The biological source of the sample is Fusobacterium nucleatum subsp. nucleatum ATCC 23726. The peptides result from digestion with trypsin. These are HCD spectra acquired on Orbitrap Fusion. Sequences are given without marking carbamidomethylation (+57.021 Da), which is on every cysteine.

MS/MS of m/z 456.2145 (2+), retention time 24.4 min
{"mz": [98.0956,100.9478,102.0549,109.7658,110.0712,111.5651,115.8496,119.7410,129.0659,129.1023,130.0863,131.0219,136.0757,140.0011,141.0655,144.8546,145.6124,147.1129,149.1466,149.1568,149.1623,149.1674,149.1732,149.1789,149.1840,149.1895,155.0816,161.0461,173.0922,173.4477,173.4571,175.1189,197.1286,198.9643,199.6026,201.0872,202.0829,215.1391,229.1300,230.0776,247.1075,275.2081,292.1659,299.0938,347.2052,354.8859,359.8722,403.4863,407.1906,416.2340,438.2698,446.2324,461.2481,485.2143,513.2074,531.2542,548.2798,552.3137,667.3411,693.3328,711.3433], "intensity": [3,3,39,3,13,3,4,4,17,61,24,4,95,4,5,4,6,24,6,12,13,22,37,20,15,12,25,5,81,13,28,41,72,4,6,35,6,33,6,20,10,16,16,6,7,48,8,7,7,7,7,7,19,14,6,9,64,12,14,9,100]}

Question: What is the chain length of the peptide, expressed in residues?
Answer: Residues: 8.

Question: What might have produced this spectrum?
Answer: AEYSNTAR (confident)

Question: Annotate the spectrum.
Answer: 175.12 y1 +R | 347.21 y3 +TA | 461.25 y4 +N | 548.28 y5 +S | 711.34 y6 +Y | 201.09 b2 +AE | 229.13 y2-NH3 | 531.25 y5-NH3 | 693.33 y6-H2O | 173.09 a2 | 102.05 immonium E | 136.08 immonium Y

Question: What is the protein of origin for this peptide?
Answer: Asparagine--tRNA ligase (asnS, Q8RH70), residues 230 to 237.

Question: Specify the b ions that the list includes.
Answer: b2.

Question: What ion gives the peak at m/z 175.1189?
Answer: At m/z 175.1189: y1, corresponding to the last residue (R), charge 1+.